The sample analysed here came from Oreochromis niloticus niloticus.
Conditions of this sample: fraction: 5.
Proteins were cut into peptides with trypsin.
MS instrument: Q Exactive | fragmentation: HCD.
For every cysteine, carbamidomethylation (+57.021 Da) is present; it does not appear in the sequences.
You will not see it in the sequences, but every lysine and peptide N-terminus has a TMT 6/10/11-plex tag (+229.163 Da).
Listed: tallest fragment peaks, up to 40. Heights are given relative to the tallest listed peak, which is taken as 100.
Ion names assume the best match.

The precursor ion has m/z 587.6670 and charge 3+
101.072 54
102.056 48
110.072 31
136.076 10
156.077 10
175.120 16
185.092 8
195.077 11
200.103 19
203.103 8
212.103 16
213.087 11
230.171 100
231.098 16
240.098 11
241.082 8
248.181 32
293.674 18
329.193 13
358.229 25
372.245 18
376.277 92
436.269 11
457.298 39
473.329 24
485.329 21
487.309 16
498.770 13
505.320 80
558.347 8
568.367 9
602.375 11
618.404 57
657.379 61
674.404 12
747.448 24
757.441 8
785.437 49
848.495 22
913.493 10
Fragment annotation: 376.277 y1+ +K, 505.320 y2+ +E, 618.404 y3+ +L, 747.448 y4+ +E, 848.495 y5+ +T, 358.229 b1+ +Q, 457.298 b2+ +V, 657.379 b4+ +EA, 785.437 b5+ +Q, 913.493 b6+ +Q, 487.309 y2-H2O+, 558.347 a3+, 757.441 a5+, 200.103 internal AQ, 203.103 internal TE-CO, 213.087 internal TE-H2O, 231.098 internal TE, 101.072 imm Q, 102.056 imm E, 230.171 intact tag
Suggested sequence: QVEAQQTELEK
Est. probability: 99%
Molecular formula: C70[13C]8H131N17[15N]2O26
Theoretical neutral mass: 1759.9722 Da
Explained intensity: 71%
Source protein: Multimerin 2a (mmrn2a, A0A669DAA2)
Protein positions: 262-272
Observed mass: 1759.979 Da